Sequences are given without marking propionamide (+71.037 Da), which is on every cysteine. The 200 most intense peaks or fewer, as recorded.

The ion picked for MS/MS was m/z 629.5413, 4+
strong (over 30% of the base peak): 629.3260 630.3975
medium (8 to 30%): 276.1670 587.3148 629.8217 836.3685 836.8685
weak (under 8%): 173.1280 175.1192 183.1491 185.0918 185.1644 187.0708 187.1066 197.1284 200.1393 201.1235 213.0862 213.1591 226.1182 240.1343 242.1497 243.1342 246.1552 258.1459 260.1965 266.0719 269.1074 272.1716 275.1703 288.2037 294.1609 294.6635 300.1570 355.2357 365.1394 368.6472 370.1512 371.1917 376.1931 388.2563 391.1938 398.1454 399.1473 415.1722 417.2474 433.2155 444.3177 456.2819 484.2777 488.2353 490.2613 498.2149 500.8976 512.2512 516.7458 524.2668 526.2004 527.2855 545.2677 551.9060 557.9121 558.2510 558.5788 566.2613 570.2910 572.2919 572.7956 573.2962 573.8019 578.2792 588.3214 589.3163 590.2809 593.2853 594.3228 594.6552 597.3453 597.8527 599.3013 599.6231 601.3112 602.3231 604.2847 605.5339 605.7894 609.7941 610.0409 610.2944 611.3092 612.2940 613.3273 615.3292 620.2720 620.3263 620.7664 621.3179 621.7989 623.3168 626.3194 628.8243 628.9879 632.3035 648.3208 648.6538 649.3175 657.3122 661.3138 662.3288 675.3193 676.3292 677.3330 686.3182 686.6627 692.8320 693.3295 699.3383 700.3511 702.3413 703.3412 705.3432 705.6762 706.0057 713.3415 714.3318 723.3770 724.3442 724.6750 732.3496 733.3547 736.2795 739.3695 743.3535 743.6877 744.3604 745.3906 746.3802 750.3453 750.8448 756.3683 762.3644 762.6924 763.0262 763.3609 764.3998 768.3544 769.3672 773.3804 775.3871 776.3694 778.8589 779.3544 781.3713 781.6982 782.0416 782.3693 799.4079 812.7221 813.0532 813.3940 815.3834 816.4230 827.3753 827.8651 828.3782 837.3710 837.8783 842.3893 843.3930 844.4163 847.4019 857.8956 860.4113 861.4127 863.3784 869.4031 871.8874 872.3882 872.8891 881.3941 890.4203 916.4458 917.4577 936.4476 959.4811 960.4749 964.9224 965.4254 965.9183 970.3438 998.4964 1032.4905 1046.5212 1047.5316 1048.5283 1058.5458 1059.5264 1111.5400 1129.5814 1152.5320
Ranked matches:
- HMNHSEPRPGLGADGDAADPVDTR	0.99
Modified residues: none
Elemental formula: C102H159N35O38S
Monoisotopic mass: 2514.1306 Da
Error: +2.2 ppm
Explained intensity: 22%
Bond coverage: 14 of 23
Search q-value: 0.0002
Neutral mass: 2514.136 Da
Stretches of unproven order: H1-M2, N3-E6, P7-G12
Peak identities:
175.1192 y1
276.1670 y2
391.1938 y3
490.2613 y4
587.3148 y5
294.1609 y5 2+
702.3413 y6
773.3804 y7
844.4163 y8
269.1074 b2
736.2795 b6
368.6472 b6 2+
657.3122 b12 2+
692.8320 b13 2+
750.3453 b14 2+
778.8589 b15 2+
836.3685 b16 2+
557.9121 b16 3+
871.8874 b17 2+
964.9224 b19 2+
570.2910 y5-NH3
365.1394 b3-H2O
863.3784 b17-NH3 2+
242.1497 internal LGA
294.6635 y5 2+ M+1
558.2510 b16 3+ M+1
588.3214 y5 M+1
693.3295 b13 2+ M+1
703.3412 y6 M+1
750.8448 b14 2+ M+1
779.3544 b15 2+ M+1
836.8685 b16 2+ M+1
837.3710 b16 2+ M+2
837.8783 b16 2+ M+3
872.3882 b17 2+ M+1
872.8891 b17 2+ M+2
965.4254 b19 2+ M+1

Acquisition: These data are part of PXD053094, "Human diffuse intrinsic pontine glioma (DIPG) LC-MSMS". Species of origin: Homo sapiens. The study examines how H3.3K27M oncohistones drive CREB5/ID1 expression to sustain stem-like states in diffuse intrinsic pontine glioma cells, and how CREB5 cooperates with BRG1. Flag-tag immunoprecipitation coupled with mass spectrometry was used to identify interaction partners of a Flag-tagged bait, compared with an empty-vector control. Recorded for this sample: material: anti-Flag immunoprecipitate from whole-cell lysate; extract: Flag affinity pull-down, SDS-PAGE gel bands. Protease: trypsin. Spectra were recorded on Q Exactive HF using HCD fragmentation.